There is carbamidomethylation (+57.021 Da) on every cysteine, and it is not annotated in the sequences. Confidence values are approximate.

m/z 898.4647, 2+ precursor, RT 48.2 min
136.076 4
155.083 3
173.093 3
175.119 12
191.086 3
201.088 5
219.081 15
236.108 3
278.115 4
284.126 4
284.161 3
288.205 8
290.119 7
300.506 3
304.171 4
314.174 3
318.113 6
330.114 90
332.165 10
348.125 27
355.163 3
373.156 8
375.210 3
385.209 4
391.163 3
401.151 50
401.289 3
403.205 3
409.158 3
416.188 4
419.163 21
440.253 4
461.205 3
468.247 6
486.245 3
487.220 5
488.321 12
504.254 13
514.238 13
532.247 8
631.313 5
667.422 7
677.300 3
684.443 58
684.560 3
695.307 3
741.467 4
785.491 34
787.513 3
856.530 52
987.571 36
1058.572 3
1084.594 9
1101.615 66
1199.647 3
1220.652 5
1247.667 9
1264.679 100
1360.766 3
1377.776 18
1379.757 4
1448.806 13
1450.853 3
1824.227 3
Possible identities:
1. EAM[Oxidation]ALYNMATPVSILR, 0.99
PTMs: oxidation on M3; Precursor mass error: +7.8 ppm; Share of listed intensity explained: 88%; Specificity: one end was not made by the enzyme; Order not shown by the fragments: E1-A2, P11-V12
Peak annotations: 1264.679 -> y11, 330.114 -> b3-H2O, 1101.615 -> y10, 684.443 -> y6, 856.530 -> y8, 401.151 -> b4-H2O, 987.571 -> y9, 785.491 -> y7, 348.125 -> b3, 419.163 -> b4, 1377.776 -> y12, 219.081 -> int. AM[Oxidation], 1448.806 -> y13, 514.238 -> b5-H2O, 504.254 -> a5, 488.321 -> y4, 175.119 -> y1, 332.165 -> int. M[Oxidation]AL, 1084.594 -> y10-NH3, 288.205 -> y2, 532.247 -> b5, 290.119 -> int. AM[Oxidation]A, 667.422 -> y6-NH3, 468.247 -> b5-CH4SO, 631.313 -> b6-CH4SO, 201.088 -> b2, 284.126 -> b3-CH4SO, 385.209 -> int. TPVS, 136.076 -> imm. Y, 278.115 -> int. YN, 355.163 -> b4-CH4SO, 284.161 -> int. PVS, 191.086 -> int. AM[Oxidation]-CO, 695.307 -> b6, 403.205 -> int. AM[Oxidation]AL, 677.300 -> b6-H2O, 401.289 -> y3, 173.093 -> a2, 409.158 -> int. YNM

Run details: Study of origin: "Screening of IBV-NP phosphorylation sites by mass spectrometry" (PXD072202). The study covers Influenza B virus and Influenza B virus (B/Yamanashi/61/2008). Conditions of this sample: strain: B/Yamanashi/61/2008; extract: in-gel tryptic digest. The proteins underwent trypsin digestion. Instrument | Q Exactive.